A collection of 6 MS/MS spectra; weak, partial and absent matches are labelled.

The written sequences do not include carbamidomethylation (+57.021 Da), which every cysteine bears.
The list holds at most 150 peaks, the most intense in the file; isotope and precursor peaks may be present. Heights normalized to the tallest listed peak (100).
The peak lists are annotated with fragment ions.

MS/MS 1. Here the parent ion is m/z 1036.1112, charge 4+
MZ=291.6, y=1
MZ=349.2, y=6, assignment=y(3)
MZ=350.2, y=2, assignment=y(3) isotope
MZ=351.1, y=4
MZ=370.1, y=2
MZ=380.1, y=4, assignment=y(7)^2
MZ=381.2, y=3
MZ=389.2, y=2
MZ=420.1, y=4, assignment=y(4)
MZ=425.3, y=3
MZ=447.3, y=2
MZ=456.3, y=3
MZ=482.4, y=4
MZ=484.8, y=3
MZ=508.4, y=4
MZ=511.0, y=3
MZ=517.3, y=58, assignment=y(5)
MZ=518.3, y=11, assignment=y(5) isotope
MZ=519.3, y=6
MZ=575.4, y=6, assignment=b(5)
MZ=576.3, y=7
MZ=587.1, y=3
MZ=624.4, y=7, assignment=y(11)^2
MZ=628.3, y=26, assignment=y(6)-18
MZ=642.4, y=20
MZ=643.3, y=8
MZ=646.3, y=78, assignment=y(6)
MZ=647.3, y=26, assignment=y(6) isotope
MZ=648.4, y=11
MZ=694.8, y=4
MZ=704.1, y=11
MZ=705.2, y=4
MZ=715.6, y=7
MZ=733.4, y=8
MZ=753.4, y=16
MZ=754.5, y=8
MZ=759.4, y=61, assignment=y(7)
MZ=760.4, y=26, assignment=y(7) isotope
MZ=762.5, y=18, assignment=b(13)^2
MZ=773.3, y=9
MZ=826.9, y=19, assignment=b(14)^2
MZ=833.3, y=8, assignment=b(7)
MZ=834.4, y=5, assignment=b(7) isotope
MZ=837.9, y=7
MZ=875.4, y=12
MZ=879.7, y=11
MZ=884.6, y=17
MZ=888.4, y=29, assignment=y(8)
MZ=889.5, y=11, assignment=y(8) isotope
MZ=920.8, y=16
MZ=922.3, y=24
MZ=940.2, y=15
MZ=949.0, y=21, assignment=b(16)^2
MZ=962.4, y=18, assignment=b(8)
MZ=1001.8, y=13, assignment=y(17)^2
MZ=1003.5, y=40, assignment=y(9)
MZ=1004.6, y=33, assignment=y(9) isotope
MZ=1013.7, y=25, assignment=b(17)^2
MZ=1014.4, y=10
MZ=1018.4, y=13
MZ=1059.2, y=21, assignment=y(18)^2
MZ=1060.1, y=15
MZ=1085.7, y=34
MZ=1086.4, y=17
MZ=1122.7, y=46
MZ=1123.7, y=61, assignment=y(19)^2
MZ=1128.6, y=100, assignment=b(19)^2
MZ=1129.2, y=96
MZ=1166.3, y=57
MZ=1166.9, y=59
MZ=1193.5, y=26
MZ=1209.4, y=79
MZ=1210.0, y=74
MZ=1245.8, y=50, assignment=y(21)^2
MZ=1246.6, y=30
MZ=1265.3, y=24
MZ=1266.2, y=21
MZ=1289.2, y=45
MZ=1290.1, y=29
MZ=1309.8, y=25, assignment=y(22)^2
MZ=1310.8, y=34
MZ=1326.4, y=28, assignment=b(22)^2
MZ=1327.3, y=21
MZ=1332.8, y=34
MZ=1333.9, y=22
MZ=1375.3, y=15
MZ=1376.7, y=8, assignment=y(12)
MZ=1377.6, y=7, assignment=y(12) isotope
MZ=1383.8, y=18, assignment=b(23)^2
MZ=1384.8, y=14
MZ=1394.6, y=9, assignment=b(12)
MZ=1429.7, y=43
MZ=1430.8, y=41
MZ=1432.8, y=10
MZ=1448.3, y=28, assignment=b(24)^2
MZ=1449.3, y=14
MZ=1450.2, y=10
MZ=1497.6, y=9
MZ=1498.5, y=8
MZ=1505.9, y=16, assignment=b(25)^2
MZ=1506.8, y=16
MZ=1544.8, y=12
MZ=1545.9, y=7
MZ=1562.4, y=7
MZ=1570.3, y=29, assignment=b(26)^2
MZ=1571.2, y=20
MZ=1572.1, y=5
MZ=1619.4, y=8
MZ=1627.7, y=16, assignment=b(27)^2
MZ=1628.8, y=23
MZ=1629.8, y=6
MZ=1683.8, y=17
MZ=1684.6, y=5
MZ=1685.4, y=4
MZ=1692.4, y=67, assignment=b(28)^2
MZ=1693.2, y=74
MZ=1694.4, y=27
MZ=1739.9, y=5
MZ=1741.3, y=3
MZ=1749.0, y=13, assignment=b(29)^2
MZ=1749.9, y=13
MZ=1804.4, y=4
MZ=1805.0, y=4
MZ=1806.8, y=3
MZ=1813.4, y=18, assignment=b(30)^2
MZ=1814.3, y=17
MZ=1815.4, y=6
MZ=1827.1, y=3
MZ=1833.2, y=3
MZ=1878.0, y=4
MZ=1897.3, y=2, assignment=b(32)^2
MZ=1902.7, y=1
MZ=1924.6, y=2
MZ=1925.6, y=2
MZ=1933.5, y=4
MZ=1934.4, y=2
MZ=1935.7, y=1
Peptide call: KEDSDEEEDDDSEEDEEDDEDEDEDEDEIEPAAMK and a sodium ion in place of a proton (+21.982 Da), position not fixed by the fragments
Match probability: 90%
Source protein: Nucleolin (NCL, P19338)

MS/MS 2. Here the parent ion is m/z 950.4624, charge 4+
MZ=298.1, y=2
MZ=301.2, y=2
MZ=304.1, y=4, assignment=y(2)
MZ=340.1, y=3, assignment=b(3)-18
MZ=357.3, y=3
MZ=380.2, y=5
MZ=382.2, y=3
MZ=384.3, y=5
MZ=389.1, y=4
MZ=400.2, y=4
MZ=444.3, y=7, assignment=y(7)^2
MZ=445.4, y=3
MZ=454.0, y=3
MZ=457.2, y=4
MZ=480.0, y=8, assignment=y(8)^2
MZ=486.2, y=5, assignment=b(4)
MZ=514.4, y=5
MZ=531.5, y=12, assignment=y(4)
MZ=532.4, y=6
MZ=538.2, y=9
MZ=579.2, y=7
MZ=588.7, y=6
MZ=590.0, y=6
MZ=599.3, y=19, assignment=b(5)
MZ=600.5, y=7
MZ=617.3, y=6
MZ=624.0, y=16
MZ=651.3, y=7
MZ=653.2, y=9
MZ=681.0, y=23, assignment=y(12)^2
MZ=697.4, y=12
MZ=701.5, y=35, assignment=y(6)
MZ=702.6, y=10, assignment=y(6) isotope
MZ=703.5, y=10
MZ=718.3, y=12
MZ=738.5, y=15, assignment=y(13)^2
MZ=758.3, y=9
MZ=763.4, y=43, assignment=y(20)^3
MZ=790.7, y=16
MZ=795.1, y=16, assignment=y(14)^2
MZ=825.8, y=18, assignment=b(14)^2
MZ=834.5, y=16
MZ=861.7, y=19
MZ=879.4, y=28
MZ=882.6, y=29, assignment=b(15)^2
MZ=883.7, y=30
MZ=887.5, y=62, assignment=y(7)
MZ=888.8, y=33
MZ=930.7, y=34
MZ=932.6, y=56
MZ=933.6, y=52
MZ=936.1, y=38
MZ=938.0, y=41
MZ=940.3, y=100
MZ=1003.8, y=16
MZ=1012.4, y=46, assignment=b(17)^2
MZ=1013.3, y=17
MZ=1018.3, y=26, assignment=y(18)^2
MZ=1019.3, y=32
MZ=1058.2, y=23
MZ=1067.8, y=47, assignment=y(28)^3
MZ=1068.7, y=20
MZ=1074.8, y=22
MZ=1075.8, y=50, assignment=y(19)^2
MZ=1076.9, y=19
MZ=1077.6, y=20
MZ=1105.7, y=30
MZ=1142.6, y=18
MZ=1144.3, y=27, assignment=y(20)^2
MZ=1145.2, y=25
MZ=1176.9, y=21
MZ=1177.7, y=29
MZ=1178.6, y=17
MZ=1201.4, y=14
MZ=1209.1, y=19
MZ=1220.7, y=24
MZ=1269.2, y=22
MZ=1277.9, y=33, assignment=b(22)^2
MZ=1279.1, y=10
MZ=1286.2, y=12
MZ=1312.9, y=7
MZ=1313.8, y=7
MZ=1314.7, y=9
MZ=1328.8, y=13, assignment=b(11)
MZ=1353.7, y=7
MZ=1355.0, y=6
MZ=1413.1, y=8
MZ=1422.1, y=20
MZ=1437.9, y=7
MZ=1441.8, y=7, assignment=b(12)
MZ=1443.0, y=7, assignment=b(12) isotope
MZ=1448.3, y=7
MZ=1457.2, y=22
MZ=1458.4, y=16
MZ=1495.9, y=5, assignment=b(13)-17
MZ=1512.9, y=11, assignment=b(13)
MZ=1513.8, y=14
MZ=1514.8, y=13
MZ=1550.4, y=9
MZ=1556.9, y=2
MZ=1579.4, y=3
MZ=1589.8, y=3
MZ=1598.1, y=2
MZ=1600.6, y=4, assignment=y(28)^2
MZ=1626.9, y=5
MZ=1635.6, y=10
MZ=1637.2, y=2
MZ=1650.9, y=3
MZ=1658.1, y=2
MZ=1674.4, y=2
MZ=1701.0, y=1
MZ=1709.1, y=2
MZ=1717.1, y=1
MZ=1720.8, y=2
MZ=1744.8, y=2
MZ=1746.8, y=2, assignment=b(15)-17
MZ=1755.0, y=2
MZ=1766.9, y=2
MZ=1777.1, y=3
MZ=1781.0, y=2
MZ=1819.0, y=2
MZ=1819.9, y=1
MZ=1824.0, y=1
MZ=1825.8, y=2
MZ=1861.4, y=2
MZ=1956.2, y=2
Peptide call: (carb)-NLSQILSDREEIAHNMQSTLDDATDAWGIKVER
Match probability: 75%

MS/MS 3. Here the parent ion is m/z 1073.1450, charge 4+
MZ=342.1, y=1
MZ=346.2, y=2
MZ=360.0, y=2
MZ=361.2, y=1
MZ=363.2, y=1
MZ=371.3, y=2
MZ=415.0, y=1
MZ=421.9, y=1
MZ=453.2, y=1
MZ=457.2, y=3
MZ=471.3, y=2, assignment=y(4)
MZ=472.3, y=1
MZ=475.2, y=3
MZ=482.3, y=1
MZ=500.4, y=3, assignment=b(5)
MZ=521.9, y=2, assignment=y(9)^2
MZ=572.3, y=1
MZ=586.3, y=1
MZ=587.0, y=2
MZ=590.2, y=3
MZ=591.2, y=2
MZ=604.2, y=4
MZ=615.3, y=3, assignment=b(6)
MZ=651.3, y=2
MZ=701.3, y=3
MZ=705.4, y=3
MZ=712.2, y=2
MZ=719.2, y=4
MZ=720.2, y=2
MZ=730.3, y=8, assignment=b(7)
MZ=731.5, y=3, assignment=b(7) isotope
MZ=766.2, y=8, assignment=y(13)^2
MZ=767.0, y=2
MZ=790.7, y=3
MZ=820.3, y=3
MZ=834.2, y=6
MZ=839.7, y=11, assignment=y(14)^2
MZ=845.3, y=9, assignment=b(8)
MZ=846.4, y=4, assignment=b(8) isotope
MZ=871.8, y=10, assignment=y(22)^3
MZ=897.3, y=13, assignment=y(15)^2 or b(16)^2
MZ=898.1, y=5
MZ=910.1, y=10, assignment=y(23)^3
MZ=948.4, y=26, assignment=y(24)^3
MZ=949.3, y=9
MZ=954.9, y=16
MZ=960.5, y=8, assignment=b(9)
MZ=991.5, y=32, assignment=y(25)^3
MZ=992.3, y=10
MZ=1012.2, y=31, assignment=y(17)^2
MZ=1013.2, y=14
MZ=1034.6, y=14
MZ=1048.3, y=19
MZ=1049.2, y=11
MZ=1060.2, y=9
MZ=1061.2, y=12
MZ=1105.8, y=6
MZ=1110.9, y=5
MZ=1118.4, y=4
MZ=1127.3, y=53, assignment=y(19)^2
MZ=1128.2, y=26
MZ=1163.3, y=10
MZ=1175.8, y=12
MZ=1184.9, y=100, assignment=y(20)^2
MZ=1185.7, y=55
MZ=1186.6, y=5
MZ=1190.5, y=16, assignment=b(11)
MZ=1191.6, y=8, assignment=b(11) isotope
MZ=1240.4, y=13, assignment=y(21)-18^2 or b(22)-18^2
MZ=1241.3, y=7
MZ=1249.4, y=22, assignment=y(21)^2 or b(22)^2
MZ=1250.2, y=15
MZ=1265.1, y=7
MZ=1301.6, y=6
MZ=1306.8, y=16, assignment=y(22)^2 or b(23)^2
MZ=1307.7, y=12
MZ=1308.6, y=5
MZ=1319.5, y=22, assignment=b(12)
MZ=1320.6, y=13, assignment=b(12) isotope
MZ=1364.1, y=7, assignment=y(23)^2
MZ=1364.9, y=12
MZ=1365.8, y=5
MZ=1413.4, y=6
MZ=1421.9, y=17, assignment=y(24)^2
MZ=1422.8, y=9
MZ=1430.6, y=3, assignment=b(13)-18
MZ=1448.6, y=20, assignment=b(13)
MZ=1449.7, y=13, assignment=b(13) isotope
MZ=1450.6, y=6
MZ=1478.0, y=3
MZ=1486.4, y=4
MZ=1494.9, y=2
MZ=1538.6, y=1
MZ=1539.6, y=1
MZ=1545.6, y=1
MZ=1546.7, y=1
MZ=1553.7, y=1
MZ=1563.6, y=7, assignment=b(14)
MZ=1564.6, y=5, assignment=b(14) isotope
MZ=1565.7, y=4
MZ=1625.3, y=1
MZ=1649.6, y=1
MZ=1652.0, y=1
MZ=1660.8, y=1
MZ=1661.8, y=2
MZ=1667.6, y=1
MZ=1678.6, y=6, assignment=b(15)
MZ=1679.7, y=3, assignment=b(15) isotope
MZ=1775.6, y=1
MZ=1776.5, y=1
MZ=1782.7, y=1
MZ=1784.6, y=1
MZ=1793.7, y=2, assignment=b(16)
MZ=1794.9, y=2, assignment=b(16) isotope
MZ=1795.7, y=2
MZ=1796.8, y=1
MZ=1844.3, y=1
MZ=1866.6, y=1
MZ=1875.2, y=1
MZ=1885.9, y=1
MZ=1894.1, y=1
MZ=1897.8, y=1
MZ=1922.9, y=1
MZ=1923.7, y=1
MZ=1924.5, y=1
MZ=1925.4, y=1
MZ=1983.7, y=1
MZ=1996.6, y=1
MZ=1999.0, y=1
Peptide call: LAADEDDDDDDEEDDDEDDDDDDFDDEEAEEK(carb)APVKK
Match probability: 65%
Alternative assignments: LAADEDDDDDDEEDDDEDDDDDDFDDEEAEEKAPVK(carb)K, probability 15%

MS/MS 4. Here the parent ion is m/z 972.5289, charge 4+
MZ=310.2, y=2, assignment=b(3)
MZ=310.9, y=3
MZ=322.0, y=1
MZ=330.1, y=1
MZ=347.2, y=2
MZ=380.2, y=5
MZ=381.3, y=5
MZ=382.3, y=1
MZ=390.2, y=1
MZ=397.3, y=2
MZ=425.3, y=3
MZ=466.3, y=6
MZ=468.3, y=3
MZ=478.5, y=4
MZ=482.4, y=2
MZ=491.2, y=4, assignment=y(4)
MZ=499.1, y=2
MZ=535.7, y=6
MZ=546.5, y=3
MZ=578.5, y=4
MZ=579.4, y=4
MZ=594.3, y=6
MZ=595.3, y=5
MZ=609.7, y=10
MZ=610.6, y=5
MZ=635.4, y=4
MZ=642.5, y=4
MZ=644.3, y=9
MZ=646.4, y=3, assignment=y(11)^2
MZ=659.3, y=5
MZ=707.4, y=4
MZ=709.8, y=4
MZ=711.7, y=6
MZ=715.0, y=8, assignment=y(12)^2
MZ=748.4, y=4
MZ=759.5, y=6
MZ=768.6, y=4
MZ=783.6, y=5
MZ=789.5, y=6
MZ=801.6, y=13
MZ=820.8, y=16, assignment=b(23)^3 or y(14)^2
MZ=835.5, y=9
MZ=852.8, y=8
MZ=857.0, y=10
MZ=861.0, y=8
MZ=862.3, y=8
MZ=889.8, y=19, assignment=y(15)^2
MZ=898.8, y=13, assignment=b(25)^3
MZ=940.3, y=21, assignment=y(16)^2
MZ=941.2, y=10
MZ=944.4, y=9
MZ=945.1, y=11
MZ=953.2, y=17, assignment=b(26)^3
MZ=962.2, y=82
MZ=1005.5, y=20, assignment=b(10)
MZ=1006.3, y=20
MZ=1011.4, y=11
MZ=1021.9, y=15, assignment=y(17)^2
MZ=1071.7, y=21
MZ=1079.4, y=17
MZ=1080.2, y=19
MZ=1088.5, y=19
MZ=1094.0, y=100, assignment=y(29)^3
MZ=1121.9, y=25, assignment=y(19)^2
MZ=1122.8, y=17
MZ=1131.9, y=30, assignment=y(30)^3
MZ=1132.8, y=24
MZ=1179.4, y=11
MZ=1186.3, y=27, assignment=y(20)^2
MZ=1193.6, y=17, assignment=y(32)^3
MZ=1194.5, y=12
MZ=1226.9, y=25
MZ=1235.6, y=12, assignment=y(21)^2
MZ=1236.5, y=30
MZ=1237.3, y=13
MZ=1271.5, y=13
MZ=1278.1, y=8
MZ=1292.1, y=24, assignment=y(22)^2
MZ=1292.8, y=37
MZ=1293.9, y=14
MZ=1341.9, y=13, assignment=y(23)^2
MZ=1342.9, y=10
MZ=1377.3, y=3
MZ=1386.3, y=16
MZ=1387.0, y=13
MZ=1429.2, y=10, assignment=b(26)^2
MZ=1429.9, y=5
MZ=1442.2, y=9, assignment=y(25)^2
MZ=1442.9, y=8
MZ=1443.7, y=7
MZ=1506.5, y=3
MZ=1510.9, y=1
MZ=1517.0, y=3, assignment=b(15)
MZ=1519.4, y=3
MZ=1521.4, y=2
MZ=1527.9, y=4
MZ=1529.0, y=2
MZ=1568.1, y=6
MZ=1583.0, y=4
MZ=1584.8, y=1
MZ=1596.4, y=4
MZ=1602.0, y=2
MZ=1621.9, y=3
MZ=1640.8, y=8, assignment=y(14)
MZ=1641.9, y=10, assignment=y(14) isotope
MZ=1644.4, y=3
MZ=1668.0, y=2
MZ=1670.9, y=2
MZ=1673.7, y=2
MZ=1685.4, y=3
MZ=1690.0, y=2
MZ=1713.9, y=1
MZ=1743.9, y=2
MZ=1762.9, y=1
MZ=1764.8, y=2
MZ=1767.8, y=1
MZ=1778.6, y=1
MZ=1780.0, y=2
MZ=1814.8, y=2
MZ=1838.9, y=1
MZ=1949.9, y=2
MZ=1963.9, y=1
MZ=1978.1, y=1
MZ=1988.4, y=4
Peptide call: LPVALDPGAK(carb)ISVIVETVYTHVLHPYPTQITQSEK
Match probability: 55%
Alternative assignments: (carb)-LPVALDPGAKISVIVETVYTHVLHPYPTQITQSEK, probability 10%

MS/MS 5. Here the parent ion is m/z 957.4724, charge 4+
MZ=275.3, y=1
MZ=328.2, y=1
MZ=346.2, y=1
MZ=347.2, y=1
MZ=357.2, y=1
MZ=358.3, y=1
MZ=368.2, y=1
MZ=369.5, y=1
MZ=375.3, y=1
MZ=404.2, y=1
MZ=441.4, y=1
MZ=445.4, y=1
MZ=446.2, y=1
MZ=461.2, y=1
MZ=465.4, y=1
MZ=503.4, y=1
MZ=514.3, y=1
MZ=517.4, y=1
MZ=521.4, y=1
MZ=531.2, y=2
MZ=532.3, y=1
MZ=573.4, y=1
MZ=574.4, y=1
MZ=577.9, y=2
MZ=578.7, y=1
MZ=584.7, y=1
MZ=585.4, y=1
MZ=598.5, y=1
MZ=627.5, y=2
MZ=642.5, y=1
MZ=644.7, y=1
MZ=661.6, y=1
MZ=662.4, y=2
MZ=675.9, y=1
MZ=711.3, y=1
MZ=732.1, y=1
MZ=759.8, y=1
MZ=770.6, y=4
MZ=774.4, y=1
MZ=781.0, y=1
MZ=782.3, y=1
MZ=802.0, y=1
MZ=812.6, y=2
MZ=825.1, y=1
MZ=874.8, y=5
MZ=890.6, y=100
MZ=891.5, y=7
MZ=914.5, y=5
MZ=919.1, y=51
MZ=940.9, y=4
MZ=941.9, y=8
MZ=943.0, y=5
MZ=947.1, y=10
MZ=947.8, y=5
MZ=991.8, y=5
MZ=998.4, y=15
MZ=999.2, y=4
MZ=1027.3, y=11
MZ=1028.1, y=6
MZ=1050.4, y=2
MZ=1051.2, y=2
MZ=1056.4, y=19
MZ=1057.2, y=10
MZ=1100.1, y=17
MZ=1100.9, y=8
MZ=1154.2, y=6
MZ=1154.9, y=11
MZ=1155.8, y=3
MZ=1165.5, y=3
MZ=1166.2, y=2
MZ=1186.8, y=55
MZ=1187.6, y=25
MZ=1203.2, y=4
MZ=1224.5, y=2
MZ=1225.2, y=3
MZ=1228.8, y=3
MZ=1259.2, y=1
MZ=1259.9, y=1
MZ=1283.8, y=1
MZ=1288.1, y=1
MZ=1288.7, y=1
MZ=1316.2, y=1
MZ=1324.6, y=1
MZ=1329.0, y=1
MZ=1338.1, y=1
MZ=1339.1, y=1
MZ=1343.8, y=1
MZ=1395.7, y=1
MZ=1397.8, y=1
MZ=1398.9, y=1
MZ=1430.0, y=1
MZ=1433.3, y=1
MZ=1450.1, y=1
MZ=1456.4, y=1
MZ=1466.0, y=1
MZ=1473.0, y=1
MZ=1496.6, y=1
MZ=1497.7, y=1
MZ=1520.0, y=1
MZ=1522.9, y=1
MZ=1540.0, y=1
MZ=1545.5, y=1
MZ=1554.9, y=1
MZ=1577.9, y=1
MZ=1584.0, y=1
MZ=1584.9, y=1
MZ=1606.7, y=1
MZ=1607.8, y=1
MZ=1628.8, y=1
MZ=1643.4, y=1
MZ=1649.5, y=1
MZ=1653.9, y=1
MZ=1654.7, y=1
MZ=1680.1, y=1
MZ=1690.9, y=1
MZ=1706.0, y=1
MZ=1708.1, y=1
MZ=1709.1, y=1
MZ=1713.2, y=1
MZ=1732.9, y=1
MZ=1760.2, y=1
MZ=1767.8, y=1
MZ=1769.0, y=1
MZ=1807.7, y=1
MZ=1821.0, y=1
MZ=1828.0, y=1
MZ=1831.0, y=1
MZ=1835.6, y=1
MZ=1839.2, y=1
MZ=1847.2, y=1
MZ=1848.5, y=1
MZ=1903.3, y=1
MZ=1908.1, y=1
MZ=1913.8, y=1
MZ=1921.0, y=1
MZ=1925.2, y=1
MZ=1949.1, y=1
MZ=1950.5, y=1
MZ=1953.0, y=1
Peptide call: unassigned

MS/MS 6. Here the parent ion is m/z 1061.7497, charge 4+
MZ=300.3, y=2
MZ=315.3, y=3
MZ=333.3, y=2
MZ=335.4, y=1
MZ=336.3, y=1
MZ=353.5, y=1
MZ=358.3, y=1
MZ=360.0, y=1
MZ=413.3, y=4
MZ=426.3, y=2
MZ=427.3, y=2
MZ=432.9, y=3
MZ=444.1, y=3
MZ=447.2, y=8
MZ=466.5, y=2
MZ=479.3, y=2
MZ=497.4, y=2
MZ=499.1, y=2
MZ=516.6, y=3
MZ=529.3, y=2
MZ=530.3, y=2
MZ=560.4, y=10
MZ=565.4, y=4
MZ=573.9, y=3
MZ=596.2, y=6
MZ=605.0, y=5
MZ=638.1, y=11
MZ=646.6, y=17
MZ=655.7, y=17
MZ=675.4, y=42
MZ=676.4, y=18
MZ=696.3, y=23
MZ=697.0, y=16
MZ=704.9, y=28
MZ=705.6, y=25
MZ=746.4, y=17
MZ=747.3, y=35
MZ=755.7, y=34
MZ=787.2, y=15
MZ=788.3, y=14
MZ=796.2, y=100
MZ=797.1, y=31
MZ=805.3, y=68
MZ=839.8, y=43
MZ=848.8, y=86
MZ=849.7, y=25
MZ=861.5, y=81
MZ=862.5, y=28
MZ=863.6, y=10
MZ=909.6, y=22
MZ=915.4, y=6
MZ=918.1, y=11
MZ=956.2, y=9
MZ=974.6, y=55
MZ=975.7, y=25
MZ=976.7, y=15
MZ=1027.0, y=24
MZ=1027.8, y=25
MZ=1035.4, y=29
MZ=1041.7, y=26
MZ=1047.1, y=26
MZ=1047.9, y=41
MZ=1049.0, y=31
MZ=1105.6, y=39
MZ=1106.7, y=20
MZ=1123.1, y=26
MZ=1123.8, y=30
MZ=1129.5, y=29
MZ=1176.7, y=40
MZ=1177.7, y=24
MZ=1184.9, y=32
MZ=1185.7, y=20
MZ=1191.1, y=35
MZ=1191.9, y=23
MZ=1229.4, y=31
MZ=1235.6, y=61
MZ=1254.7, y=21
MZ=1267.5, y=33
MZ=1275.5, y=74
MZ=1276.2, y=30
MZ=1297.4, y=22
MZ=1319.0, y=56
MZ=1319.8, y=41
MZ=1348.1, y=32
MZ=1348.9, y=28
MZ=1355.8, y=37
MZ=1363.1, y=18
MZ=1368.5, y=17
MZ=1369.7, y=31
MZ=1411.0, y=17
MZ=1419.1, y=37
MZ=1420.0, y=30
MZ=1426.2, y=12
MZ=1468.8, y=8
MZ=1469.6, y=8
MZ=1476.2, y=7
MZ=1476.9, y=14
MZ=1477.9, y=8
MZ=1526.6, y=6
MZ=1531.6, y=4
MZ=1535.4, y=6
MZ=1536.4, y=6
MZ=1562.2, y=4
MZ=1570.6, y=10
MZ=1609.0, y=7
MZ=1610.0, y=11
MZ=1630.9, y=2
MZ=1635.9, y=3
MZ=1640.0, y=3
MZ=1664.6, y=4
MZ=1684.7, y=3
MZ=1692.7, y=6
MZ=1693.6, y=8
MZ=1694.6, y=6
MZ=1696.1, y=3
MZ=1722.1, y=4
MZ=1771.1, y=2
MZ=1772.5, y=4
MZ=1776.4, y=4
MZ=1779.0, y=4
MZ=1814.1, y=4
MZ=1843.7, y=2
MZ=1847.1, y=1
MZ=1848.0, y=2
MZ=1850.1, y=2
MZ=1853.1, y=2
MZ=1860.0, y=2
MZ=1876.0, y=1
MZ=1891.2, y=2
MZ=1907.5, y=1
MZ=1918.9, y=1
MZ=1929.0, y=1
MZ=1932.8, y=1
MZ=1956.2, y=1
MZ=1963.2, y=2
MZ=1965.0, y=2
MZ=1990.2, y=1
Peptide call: no peptide assigned

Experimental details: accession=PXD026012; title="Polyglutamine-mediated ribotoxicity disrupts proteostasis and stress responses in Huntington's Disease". The study covers Homo sapiens and Mus musculus. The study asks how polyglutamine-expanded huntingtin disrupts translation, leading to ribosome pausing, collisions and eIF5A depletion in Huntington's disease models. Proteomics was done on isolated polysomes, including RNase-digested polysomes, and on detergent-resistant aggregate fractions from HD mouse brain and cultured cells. For digestion, trypsin was used. Fragment m/z values are accurate only to about 0.5.